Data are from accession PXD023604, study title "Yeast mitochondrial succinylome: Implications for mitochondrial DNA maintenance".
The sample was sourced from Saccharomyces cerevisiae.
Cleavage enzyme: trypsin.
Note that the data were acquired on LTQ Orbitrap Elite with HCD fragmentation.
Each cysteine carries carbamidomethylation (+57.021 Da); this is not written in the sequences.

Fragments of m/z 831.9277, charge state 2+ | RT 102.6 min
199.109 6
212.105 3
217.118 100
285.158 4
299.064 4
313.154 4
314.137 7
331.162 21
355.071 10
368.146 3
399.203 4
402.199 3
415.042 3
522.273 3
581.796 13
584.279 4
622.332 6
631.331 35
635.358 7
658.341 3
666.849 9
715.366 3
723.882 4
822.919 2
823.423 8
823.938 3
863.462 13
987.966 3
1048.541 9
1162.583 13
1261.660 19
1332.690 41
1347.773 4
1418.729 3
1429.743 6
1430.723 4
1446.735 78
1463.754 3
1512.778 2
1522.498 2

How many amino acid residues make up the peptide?
Residues: 15.

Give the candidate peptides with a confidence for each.
HVGLDIK[Succinyl]GQNVANPT
Conf.: 0.90

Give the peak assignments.
199.109 [y2-H2O] | 212.105 [internal NP] | 217.118 [y2] | 285.158 [internal NVA] | 313.154 [y3-H2O] | 314.137 [y3-NH3] | 331.162 [y3] | 402.199 [y4] | 522.273 [b5] | 581.796 [b10 2+] | 622.332 [b11-H2O 2+] | 631.331 [b11 2+] | 635.358 [b6] | 658.341 [b12-NH3 2+] | 666.849 [b12 2+] | 715.366 [b13-NH3 2+] | 822.919 [precursor-H2O 2+] | 823.423 [precursor-NH3 2+] | 863.462 [b7] | 1048.541 [b9] | 1162.583 [b10] | 1261.660 [b11] | 1332.690 [b12] | 1446.735 [b13]

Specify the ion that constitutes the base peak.
m/z 217.118, ion y2, the last 2 residues (PT), charge 1+.

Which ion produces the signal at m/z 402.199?
m/z 402.199 is due to y4, that is, the last 4 residues (ANPT), charge 1+.

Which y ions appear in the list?
y2, y3 and y4.